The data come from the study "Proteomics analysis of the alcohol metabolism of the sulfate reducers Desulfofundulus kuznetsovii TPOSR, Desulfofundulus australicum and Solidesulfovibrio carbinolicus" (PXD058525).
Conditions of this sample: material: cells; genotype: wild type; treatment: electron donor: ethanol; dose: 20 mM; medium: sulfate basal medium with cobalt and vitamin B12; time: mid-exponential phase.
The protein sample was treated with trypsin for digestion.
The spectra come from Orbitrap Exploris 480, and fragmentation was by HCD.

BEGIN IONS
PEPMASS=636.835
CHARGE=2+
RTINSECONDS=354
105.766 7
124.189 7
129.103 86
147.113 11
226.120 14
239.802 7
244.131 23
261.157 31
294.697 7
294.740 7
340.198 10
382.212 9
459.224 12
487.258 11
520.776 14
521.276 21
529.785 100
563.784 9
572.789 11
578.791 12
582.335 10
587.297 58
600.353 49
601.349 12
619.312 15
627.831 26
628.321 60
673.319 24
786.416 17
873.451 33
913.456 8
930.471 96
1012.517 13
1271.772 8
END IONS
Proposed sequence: VDKGSGEPNKNK 99%
Mods: none
Chemical formula: C52H89N17O20
Calculated mass: 1271.6470 Da
Intensity explained: 86%
Bonds covered: 8 of 11
From protein: Large ribosomal subunit protein uL11 (rplK, A0A4P6HJY7)
Position in protein: 85-96
Neutral mass: 1271.655 Da
Ion assignments:
129.103  y1-H2O+
147.113  y1+
244.131  y2-NH3+
261.157  y2+
340.198  PNK internal
382.212  b4-H2O+
487.258  b5+
520.776  y10-H2O++
521.276  y10-NH3++
529.785  y10++
563.784  b11++
578.791  y11-NH3++
587.297  y11++
600.353  y5+
627.831  precursor-H2O++
628.321  precursor-NH3++
673.319  b7+
786.416  y7+
873.451  y8+
913.456  y9-NH3+
930.471  y9+
1012.517  b10+